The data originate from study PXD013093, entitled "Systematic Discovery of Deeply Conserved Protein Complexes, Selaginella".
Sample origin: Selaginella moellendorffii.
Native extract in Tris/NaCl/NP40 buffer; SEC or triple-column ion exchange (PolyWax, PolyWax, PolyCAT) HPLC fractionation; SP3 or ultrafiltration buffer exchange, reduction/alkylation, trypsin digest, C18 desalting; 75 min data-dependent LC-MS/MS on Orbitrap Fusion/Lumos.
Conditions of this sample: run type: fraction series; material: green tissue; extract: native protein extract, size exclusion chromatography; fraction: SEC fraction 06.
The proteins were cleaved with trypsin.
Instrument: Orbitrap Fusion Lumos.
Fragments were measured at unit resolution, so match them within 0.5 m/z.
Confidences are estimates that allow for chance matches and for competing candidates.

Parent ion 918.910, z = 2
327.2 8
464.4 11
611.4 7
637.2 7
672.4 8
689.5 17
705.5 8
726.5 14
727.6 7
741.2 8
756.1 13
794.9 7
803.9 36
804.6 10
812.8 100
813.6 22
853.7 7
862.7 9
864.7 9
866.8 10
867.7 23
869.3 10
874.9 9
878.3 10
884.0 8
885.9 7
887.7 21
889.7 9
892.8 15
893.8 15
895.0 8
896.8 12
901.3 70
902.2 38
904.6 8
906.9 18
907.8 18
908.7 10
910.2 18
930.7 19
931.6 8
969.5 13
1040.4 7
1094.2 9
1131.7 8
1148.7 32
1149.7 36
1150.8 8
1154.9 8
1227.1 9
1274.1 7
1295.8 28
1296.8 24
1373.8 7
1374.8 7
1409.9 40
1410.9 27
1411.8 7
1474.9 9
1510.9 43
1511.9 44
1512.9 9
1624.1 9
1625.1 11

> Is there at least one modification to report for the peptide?
Yes; dioxidation on W7 and oxidation on M9.

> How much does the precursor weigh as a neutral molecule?
Mass (neutral) 1835.805 Da, computed as (m/z − 1.00728) × 2.

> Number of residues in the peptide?
Residue count: 15.

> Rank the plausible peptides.
1. NVLTNFW[Dioxidation]GM[Oxidation]DFTTDK	high, 90%

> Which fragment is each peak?
b3 327.2 | y4 464.4 | y5 611.4 | b6-NH3 672.4 | b6 689.5 | y11^2 705.5 | y6 726.5 | y6 isotope 727.6 | y12^2 756.1 | y13^2 812.8 | b7-H2O 889.7 | b7 907.8 | b7 isotope 908.7 | p-H2O^2 910.2 | y8 930.7 | y8 isotope 931.6 | y9-NH3 1131.7 | y9 1148.7 | y10 1295.8 | y10 isotope 1296.8 | b11 1373.8 | b11 isotope 1374.8 | y11 1409.9 | y11 isotope 1410.9 | b12 1474.9 | y12 1510.9 | y12 isotope 1511.9 | y13 1624.1 | y13 isotope 1625.1

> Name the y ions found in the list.
y4, y5, y6, y8, y9, y10, y11, y12 and y13.

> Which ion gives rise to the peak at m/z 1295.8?
For m/z 1295.8, the assignment is y10: the last 10 residues (FWGMDFTTDK), charge 1+.

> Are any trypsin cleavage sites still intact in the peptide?
No.

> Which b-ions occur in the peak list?
b3, b6, b7, b11 and b12.